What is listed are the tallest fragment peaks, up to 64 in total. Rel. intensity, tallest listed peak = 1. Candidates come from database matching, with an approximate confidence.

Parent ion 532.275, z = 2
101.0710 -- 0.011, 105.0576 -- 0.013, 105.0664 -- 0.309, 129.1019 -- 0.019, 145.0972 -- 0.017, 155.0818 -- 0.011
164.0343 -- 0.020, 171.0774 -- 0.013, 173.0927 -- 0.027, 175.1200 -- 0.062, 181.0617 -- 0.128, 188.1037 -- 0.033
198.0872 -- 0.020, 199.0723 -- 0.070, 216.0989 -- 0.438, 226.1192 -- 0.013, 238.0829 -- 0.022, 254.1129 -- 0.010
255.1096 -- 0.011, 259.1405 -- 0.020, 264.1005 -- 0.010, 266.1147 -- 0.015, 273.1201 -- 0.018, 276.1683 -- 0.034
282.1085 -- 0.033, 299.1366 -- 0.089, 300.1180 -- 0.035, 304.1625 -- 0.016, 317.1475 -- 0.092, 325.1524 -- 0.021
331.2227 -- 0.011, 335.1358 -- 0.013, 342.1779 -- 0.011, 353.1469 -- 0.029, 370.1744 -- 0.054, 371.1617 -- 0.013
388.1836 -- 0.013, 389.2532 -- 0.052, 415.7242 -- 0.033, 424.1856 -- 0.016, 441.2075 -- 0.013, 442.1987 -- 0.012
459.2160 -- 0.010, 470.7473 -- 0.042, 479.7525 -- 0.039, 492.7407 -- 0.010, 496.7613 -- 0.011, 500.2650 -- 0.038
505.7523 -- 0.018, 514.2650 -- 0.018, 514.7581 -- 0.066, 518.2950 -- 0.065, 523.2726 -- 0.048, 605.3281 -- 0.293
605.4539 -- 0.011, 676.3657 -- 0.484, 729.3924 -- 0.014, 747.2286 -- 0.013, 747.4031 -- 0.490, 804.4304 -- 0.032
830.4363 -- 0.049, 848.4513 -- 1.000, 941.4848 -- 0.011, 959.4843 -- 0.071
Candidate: SQTAASEITR
P(correct): 99%
Mods: none
Formula: C42H74N14O18
Monoisotopic mass: 1062.5306 Da
Share of listed intensity explained: 78%
Bond coverage: 8 of 9
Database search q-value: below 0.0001
Peaks accounted for:
101.0710  Imm-Q
145.0972  internal-TA-CO
155.0818  internal-TA-H2O
173.0927  internal-TA
175.1200  y1
188.1037  a2
198.0872  b2-H2O
199.0723  b2-NH3
216.0989  b2
259.1405  y2-NH3
276.1683  y2
299.1366  b3-H2O
300.1180  b3-NH3
317.1475  b3
370.1744  b4-H2O
371.1617  b4-NH3
388.1836  b4
389.2532  y3
415.7242  y8-H2O^2
441.2075  b5-H2O
442.1987  b5-NH3
479.7525  y9-H2O^2
518.2950  y4
523.2726  parent-H2O^2
605.3281  y5
676.3657  y6
729.3924  y7-H2O
747.4031  y7
830.4363  y8-H2O
848.4513  y8
959.4843  y9-NH3

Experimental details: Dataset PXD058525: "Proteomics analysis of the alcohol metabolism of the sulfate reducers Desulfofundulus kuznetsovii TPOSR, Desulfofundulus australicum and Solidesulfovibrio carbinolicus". Recorded for this sample: material: cells; genotype: wild type; treatment: electron donor: methanol; dose: 20 mM; medium: sulfate basal medium with cobalt and vitamin B12; time: mid-exponential phase. Protein digestion was performed with trypsin. Fragmentation: HCD; instrument: Orbitrap Exploris 480.